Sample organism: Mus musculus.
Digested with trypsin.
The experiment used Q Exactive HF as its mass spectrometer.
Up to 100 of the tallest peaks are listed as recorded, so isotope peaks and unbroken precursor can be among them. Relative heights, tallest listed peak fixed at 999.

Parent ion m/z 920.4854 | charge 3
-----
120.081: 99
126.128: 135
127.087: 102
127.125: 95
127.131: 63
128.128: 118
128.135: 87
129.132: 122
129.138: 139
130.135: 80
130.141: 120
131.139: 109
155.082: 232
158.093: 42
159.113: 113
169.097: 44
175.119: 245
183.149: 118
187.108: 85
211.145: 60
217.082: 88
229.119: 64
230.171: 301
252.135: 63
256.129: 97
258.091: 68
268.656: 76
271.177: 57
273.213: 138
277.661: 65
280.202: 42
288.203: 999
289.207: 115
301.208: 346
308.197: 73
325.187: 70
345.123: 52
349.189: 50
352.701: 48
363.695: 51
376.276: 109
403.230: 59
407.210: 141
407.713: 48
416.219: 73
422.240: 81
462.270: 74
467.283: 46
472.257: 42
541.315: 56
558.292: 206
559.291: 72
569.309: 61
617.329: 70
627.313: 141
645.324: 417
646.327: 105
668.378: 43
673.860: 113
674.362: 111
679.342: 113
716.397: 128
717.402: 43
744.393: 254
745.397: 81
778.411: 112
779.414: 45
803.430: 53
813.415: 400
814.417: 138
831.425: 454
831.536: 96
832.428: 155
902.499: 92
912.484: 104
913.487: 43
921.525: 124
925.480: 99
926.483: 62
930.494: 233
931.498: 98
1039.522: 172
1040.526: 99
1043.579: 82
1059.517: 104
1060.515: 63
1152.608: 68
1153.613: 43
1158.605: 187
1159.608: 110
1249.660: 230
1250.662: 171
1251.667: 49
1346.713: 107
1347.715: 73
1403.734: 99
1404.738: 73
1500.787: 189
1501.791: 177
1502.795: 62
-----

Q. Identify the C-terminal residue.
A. R = arginine.

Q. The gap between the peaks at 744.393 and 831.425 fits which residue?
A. Gap 87.032: serine (S), residue mass 87.032.

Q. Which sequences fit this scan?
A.
  (+229.16)-APC(+57.02)SVSVLDTPGPPINFVFEDIR (confidence 0.99)

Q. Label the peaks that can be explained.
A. y1 (175.119) | y2 (288.203) | y3 (403.230) | y5 (679.342) | y6 (778.411) | y7 (925.480) | y8 (1039.522) | y9 (1152.608) | y10 (1249.660) | y11 (1346.713) | y11^2 (673.860) | y12 (1403.734) | y13 (1500.787) | b1 (301.208) | b3 (558.292) | b4 (645.324) | b5 (744.393) | b6 (831.425) | b7 (930.494) | b8 (1043.579) | b9 (1158.605) | y1-NH3 (158.093) | y2-NH3 (271.177) | b4-H2O (627.313) | b6-H2O (813.415) | b7-H2O (912.484) | a1 (273.213) | a4 (617.329) | a5 (716.397) | a6 (803.430) | a7 (902.499) | internal PG-CO (127.087) | internal PG (155.082) | internal SV-CO (159.113) | internal SV-H2O (169.097) | internal PI-CO (183.149) | internal SV (187.108) | internal PI (211.145) | internal DT (217.082) | internal LD (229.119) | internal PGP (252.135) | internal TPG (256.129) | internal PC(+57.02) (258.091) | internal PPI (308.197) | internal PIN (325.187) | internal PC(+57.02)S (345.123) | internal PGPP (349.189) | internal PPIN (422.240) | internal PGPPI (462.270) | internal PINF (472.257) | internal PPINF (569.309) | internal PPINFV (668.378) | imm. F (120.081) | cleaved tag (230.171) | tag reporter (126.128) | tag reporter (127.125) | tag reporter (127.131) | tag reporter (128.128) | tag reporter (128.135) | tag reporter (129.132) | tag reporter (129.138) | tag reporter (130.135) | tag reporter (130.141) | tag reporter (131.139) | y2 iso1 (289.207) | b3 iso1 (559.291) | b4 iso1 (646.327) | y11^2 iso1 (674.362) | a5 iso1 (717.402) | b5 iso1 (745.397) | y6 iso1 (779.414) | b6-H2O iso1 (814.417) | b6 iso1 (832.428) | b7-H2O iso1 (913.487) | y7 iso1 (926.483) | b7 iso1 (931.498) | y8 iso1 (1040.526) | y9 iso1 (1153.613) | b9 iso1 (1159.608) | y10 iso1 (1250.662) | y10 iso2 (1251.667) | y11 iso1 (1347.715) | y12 iso1 (1404.738) | y13 iso1 (1501.791) | y13 iso2 (1502.795)

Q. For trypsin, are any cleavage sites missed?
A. None present.

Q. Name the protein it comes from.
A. Titin (Ttn, A2ASS6), residues 16581 to 16603.